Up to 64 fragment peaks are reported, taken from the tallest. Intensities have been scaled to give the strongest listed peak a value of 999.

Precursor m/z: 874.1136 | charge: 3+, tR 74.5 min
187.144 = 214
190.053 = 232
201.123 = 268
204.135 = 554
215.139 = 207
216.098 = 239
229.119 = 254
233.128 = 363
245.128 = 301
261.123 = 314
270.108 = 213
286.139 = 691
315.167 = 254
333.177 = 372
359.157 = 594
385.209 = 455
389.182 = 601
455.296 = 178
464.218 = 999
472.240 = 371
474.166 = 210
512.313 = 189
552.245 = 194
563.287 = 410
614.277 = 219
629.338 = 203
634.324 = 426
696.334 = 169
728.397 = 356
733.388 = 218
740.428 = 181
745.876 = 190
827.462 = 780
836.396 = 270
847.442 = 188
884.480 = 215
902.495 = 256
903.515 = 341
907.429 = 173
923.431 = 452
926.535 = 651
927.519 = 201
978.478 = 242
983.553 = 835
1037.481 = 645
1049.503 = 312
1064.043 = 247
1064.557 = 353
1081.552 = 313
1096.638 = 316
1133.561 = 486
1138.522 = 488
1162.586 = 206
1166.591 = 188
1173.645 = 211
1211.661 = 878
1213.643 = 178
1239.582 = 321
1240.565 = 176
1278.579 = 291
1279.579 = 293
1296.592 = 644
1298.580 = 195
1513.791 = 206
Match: ASEAIKGAVVGIDLGTTNSCVAVMEGK
How sure: secure, 99%
Competing matches: -
Chemical formula: C110H190N30O39S2
Error: -2.2 ppm
Share of listed intensity explained: 62%
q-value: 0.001
Source protein: Stress-70 protein, mitochondrial (HSPA9, P38646)
Protein's organism: Homo sapiens
Observed mass: 2619.319 Da
Peptide ends: one end was not made by the enzyme
Residues whose order the peaks leave open: A1-A4, K6-A8, G26-K27
Peak annotations:
187.144 = 214 (?)
190.053 = 232 (?)
201.123 = 268 (internal ID-CO)
204.135 = 554 (y2)
215.139 = 207 (?)
216.098 = 239 (internal TN)
229.119 = 254 (internal ID)
233.128 = 363 (?)
245.128 = 301 (?)
261.123 = 314 (?)
270.108 = 213 (b3-H2O)
286.139 = 691 (internal GID)
315.167 = 254 (y3-H2O)
333.177 = 372 (y3)
359.157 = 594 (b4)
385.209 = 455 (internal VGID)
389.182 = 601 (?)
455.296 = 178 (?)
464.218 = 999 (y4)
472.240 = 371 (b5)
474.166 = 210 (?)
512.313 = 189 (?)
552.245 = 194 (?)
563.287 = 410 (y5)
614.277 = 219 (?)
629.338 = 203 (?)
634.324 = 426 (y6)
696.334 = 169 (y14-H2O^2)
728.397 = 356 (b8)
733.388 = 218 (y7)
740.428 = 181 (?)
745.876 = 190 (?)
827.462 = 780 (b9)
836.396 = 270 (y8)
847.442 = 188 (?)
884.480 = 215 (?)
902.495 = 256 (?)
903.515 = 341 (?)
907.429 = 173 (?)
923.431 = 452 (y9)
926.535 = 651 (b10)
927.519 = 201 (?)
978.478 = 242 (?)
983.553 = 835 (b11)
1037.481 = 645 (y10)
1049.503 = 312 (?)
1064.043 = 247 (?)
1064.557 = 353 (?)
1081.552 = 313 (?)
1096.638 = 316 (b12)
1133.561 = 486 (?)
1138.522 = 488 (y11)
1162.586 = 206 (?)
1166.591 = 188 (?)
1173.645 = 211 (?)
1211.661 = 878 (b13)
1213.643 = 178 (?)
1239.582 = 321 (y12)
1240.565 = 176 (?)
1278.579 = 291 (y13-H2O)
1279.579 = 293 (y13-NH3)
1296.592 = 644 (y13)
1298.580 = 195 (?)
1513.791 = 206 (?)

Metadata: The biological material was derived from Homo sapiens. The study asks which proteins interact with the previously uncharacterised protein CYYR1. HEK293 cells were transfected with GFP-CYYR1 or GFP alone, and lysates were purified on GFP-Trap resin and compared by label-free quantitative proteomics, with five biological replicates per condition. Digestion was done with trypsin. MS/MS on Q Exactive HF-X, fragmentation by HCD.